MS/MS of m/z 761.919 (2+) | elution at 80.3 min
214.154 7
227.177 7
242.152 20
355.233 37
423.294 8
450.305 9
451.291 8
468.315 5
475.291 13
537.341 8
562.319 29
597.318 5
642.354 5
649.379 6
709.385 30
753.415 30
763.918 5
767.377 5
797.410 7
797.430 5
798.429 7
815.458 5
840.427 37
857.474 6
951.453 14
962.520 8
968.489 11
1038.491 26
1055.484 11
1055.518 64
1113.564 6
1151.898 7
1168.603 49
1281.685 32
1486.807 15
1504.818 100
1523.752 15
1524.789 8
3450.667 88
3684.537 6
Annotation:
475.291	y4
562.319	y5 +S
709.385	y6 +F
840.427	y7 +M
968.489	y8 +Q
1055.518	y9 +S
1168.603	y10 +L
1281.685	y11 +I
242.152	b2 +QL
355.233	b3 +I
468.315	b4 +L
951.453	y8-NH3
1038.491	y9-NH3
450.305	b4-H2O
451.291	b4-NH3
537.341	b5-H2O
797.430	b7-NH3
214.154	a2
227.177	internal-LI
Best match: QLILSQMFSTLNK (0.99)
Formula: C68H115N17O20S
Theoretical neutral mass: 1521.8225 Da
Backbone bonds with an ion: 8 of 12
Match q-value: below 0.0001
Observed mass: 1521.823 Da
Stretches of unproven order: Q1-L2, T10-K13

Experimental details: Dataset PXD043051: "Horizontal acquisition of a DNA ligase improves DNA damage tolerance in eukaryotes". The biological material was derived from Adineta vaga. Sample conditions: material: whole animal soluble protein extract. Enzyme: trypsin. Acquisition instrument: timsTOF Pro.